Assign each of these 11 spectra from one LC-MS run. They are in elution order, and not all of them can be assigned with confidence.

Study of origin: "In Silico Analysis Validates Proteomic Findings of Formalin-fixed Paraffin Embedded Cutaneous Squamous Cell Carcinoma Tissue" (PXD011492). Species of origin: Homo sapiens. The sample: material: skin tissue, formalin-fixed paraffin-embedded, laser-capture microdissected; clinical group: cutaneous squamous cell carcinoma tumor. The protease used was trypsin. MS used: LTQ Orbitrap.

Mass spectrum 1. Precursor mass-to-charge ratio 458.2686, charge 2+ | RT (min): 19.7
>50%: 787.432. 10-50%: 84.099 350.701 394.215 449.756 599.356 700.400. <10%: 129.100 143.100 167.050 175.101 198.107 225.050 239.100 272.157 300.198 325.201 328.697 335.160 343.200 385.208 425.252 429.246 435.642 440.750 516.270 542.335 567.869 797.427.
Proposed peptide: KSTGGK(me)APR - 85%
Chemical formula: C38H70N14O12
Intensity explained: 65%
Cleavages seen: 4 of 8
Interpreted peaks: {"449.756": "precursor-NH3 2+", "542.335": "y5", "599.356": "y6", "700.400": "y7", "787.432": "y8"}

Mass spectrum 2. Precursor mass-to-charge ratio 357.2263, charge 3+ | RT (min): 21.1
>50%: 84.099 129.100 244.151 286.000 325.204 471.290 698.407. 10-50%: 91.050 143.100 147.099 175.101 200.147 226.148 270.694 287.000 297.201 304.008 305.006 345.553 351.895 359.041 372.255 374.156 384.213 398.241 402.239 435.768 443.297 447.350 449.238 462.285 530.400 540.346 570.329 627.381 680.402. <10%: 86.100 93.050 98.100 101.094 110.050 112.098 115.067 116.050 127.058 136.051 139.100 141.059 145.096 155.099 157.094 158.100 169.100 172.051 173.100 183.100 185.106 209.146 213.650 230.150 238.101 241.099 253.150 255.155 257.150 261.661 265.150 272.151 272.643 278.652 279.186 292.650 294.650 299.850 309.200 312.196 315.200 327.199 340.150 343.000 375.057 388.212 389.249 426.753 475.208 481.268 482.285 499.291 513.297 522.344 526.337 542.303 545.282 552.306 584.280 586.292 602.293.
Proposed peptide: KATK(me)SPAKPK - 65%
Interpreted peaks: {"129.100": "y1-H2O", "257.150": "b5-NH3 2+", "315.200": "int. ATK(me)", "327.199": "int. K(me)SP", "372.255": "y3", "435.768": "y8 2+", "443.297": "b4", "462.285": "b9 2+", "471.290": "y9 2+", "513.297": "b5-NH3", "540.346": "y5", "627.381": "b6", "680.402": "b7-H2O", "698.407": "b7"}

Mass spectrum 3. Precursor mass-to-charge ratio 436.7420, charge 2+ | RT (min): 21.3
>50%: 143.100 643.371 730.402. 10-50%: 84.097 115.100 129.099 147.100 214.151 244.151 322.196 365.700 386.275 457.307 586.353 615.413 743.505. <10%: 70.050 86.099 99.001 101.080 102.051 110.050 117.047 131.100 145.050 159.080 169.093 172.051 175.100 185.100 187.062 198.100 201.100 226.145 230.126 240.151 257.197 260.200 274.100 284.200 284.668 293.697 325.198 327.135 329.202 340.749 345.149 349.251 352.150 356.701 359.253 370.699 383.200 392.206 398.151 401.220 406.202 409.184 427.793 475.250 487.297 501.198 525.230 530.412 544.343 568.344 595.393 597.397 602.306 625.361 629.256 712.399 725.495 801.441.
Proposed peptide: AASGEAK(me)PK - 85%
Chemical formula: C37H65N11O13
Intensity explained: 48%
Cleavages seen: 6 of 8
Interpreted peaks: {"129.099": "y1-H2O", "274.100": "int. SGE", "322.196": "y6 2+", "356.701": "y7-H2O 2+", "365.700": "y7 2+", "386.275": "y3", "401.220": "y8 2+", "457.307": "y4", "568.344": "y5-H2O", "586.353": "y5", "625.361": "y6-H2O", "643.371": "y6", "712.399": "y7-H2O", "730.402": "y7", "801.441": "y8"}

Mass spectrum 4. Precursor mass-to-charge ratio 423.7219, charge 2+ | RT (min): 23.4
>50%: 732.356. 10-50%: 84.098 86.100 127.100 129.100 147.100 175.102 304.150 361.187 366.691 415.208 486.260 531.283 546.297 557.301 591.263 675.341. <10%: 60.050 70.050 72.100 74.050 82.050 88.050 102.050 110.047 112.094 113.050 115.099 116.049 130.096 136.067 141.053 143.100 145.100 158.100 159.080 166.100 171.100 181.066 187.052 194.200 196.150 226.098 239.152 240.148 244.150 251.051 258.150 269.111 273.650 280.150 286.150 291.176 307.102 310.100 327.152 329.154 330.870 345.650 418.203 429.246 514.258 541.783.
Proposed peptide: none found

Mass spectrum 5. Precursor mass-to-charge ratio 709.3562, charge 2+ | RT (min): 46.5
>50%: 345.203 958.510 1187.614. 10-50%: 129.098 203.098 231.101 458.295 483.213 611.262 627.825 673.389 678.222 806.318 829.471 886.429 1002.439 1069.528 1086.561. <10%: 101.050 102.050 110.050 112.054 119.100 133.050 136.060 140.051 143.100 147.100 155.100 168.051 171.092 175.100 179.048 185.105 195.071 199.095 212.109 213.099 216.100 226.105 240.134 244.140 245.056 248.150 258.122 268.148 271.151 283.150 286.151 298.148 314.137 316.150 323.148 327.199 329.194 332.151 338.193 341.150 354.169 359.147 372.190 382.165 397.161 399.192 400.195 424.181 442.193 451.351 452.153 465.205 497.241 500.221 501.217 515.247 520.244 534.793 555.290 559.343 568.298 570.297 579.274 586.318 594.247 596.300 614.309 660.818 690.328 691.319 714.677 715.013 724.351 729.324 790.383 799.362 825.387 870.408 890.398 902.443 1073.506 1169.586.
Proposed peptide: TETQEK(fo)NTLPTK - 90%
Chemical formula: C59H100N16O24
Intensity explained: 31%
Cleavages seen: 8 of 11
Interpreted peaks: {"231.101": "b2", "314.137": "b3-H2O", "327.199": "y3-H2O", "332.151": "b3", "442.193": "b4-H2O", "458.295": "y4", "515.247": "int. TQEK(fo)", "534.793": "y9-H2O 2+", "559.343": "y5", "673.389": "y6", "829.471": "y7", "958.510": "y8", "1073.506": "b9", "1086.561": "y9", "1187.614": "y10"}

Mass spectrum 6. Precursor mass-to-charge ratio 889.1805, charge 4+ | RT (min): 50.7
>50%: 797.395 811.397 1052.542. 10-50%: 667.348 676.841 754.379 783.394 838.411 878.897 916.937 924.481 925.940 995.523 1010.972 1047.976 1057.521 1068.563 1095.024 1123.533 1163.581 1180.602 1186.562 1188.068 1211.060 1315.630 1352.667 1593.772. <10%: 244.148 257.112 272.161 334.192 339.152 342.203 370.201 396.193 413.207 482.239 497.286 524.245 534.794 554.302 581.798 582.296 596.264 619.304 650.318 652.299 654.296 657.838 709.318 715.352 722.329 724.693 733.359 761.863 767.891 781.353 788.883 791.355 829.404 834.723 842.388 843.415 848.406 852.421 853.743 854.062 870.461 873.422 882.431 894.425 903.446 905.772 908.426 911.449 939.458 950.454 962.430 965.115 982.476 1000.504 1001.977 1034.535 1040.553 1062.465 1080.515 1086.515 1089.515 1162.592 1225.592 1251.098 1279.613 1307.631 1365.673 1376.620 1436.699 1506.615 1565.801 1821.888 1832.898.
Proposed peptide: GAAGIKGH(ox)RGFP(ox)GNP(ox)GAP(ox)GSP(ox)GPAGQQGAIGSP(ox)GPAGPR - 40%
Interpreted peaks: {"370.201": "b5", "497.286": "y5", "524.245": "int. P(ox)GPAGQ", "534.794": "b11 2+", "554.302": "y6", "581.798": "y13-H2O 2+", "582.296": "b12-H2O 2+", "650.318": "y7-NH3", "667.348": "y7", "676.841": "b14 2+", "733.359": "b15 2+", "754.379": "y8", "761.863": "b16 2+", "788.883": "b17-NH3 2+", "797.395": "b17 2+", "811.397": "y9", "834.723": "b27 3+", "843.415": "y19-H2O 2+", "852.421": "y19 2+", "853.743": "b28 3+", "873.422": "b19-H2O 2+", "882.431": "b19 2+", "916.937": "b20-H2O 2+", "924.481": "y10", "925.940": "b20 2+", "982.476": "b21 2+", "995.523": "y11", "1001.977": "b22-H2O 2+", "1010.972": "b22 2+", "1034.535": "y12-H2O", "1052.542": "y12", "1068.563": "b11", "1086.515": "b24-NH3 2+", "1095.024": "b24 2+", "1123.533": "b25 2+", "1162.592": "y13-H2O", "1163.581": "y13-NH3", "1180.602": "y13", "1315.630": "b29 2+", "1352.667": "b14", "1365.673": "y15", "1436.699": "y16", "1593.772": "b17", "1832.898": "b20-H2O"}

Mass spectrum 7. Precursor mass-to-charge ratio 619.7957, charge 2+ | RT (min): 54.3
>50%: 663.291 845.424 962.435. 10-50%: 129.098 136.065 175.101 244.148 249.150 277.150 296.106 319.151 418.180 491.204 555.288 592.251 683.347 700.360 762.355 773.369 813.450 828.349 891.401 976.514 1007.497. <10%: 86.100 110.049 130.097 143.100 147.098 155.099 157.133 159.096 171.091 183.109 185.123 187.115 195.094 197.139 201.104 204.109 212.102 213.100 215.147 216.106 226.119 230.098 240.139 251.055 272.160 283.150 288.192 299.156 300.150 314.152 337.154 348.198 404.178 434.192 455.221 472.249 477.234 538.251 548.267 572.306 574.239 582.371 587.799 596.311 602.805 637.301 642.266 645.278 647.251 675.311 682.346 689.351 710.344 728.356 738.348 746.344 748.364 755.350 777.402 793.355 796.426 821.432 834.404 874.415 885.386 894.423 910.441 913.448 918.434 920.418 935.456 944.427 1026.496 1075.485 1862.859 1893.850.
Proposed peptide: YLAEVATGDD(cam)K - 45%; YLAEVATGD(cam)DK - 25%
The site of the modification is ambiguous.
Interpreted peaks for the leading candidate: {"272.160": "int. VAT", "277.150": "b2", "348.198": "b3", "434.192": "y3", "477.234": "b4", "491.204": "y4", "574.239": "y5-H2O", "592.251": "y5", "645.278": "y6-H2O", "663.291": "y6", "762.355": "y7", "891.401": "y8", "920.418": "b9", "944.427": "y9-H2O", "962.435": "y9"}

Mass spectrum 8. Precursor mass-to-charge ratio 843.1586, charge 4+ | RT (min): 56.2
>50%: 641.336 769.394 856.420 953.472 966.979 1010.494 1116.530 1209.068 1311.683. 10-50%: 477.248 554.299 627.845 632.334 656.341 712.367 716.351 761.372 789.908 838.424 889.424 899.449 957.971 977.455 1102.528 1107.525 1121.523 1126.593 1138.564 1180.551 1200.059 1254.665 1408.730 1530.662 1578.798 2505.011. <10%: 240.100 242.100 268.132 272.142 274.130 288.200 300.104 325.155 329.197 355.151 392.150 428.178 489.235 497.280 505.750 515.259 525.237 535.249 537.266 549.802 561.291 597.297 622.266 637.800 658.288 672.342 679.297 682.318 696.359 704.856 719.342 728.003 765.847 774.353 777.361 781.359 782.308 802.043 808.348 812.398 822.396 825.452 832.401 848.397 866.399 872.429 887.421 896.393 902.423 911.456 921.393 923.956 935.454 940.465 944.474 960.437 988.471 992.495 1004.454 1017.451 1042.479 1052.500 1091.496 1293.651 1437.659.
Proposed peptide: no peptide assigned

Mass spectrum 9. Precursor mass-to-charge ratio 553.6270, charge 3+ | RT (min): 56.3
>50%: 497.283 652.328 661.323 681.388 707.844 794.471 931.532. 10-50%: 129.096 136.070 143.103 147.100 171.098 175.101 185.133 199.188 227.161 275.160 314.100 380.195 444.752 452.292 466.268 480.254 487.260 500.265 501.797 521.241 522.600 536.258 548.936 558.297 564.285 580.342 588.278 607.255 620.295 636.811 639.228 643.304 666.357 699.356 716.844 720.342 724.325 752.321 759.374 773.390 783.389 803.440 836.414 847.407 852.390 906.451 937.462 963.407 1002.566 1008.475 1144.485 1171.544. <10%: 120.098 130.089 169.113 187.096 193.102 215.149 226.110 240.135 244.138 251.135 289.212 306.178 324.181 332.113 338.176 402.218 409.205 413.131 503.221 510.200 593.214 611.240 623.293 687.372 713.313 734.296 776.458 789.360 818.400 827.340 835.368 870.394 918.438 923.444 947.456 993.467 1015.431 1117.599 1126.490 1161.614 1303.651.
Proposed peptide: LLEGEDAHLTQYK(me)K - 85%
Chemical formula: C74H119N19O24
Intensity explained: 32%
Cleavages seen: 10 of 13
Interpreted peaks: {"452.292": "y3", "466.268": "y7 2+", "480.254": "int. HLTQ", "501.797": "y8 2+", "580.342": "y4", "652.328": "y11 2+", "681.388": "y5", "707.844": "y12-H2O 2+", "716.844": "y12 2+", "773.390": "y13 2+", "776.458": "y6-H2O", "794.471": "y6", "931.532": "y7", "1002.566": "y8", "1117.599": "y9", "1303.651": "y11"}

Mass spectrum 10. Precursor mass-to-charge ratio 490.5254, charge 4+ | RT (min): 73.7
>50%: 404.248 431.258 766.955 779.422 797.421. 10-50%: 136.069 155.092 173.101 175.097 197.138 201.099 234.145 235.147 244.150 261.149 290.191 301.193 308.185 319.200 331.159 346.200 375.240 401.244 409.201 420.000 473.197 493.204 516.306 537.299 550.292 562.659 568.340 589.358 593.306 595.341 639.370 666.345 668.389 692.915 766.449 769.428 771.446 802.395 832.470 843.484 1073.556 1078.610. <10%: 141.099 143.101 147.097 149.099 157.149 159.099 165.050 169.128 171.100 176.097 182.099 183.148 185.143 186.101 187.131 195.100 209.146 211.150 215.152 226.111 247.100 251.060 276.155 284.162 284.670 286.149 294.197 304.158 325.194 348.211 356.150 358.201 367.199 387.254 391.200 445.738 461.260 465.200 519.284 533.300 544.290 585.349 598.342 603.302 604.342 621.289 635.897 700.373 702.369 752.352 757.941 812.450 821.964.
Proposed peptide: (cam)-APAMFNIRNIGKTLVTR - 30%
Interpreted peaks: {"358.201": "y3-NH3", "589.358": "y5", "593.306": "b10 2+", "635.897": "y11 2+", "692.915": "y12 2+", "757.941": "y13-NH3 2+", "766.449": "y13 2+", "766.955": "y13 2+ isotope", "802.395": "b7"}

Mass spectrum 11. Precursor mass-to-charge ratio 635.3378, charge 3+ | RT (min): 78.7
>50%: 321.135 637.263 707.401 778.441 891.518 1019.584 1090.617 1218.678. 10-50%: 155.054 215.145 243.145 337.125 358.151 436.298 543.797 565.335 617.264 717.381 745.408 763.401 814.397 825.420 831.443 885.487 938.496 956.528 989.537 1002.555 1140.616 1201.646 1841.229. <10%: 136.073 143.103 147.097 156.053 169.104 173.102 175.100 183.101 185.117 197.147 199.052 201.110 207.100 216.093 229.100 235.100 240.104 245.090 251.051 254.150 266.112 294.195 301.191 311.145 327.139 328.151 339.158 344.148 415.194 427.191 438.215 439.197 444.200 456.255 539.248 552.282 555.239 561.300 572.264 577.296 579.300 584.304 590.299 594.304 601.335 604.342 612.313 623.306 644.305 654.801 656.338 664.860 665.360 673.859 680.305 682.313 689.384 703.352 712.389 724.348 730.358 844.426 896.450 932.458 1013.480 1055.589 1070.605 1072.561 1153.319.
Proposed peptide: IEDLSQQAQLAAAEK(me)FK - 80%; IEDLSQQAQLAAAEKFK(me) - 5%
The site of the modification is ambiguous.
Interpreted peaks for the leading candidate: {"415.194": "int. SQQA", "436.298": "y3", "565.335": "y4", "601.335": "y11-NH3 2+", "664.860": "y12-H2O 2+", "665.360": "y12-NH3 2+", "673.859": "y12 2+", "689.384": "y6-H2O", "707.401": "y6", "717.381": "y13 2+", "778.441": "y7", "814.397": "b7", "831.443": "y15 2+", "891.518": "y8", "1002.555": "y9-NH3", "1013.480": "b9", "1019.584": "y9", "1090.617": "y10", "1201.646": "y11-NH3", "1218.678": "y11"}